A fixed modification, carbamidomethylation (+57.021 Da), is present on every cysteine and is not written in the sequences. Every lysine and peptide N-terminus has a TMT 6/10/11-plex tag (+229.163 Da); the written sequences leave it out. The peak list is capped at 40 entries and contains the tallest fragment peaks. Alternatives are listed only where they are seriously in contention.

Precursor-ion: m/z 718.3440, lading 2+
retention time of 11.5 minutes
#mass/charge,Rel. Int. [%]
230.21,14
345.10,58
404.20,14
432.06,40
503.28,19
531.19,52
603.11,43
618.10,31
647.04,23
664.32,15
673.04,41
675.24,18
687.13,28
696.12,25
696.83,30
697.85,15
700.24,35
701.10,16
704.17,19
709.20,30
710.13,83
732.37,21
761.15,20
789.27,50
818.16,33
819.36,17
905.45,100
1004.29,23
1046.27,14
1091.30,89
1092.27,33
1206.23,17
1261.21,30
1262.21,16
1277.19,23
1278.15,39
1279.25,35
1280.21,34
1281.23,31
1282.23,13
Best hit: DSVSGGGPCTNR, probability 99%
Molecular formula: C53[13C]4H95N18[15N]O22S | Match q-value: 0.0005 | Neutral mass: 1434.673 Da | Residues the ladder does not order: P8-C9, T10-R12
Fragment ions:
y5: 647.04
y6: 704.17
y7: 761.15
y8: 818.16
y10: 1004.29
y11: 1091.30
b1: 345.10
b2: 432.06
b3: 531.19
b4: 618.10
b5: 675.24
b7: 789.27
b9: 1046.27
y6-NH3: 687.13
a2: 404.20
prec-H2O++: 709.20
prec-NH3++: 710.13
y8 iso1: 819.36
y11 iso1: 1092.27

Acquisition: Organisms in this study: Homo sapiens and Mus musculus. Experimental condition: material: hippocampus; tmt channels: Ubqln2 knockout and wild type littermates mixed; method: TMT10-plex SPS-MS3, Orbitrap Fusion; fraction: 6. The digestion used trypsin. Spectra were acquired by CID fragmentation. Low-resolution MS/MS; allow 0.5 m/z on fragment masses.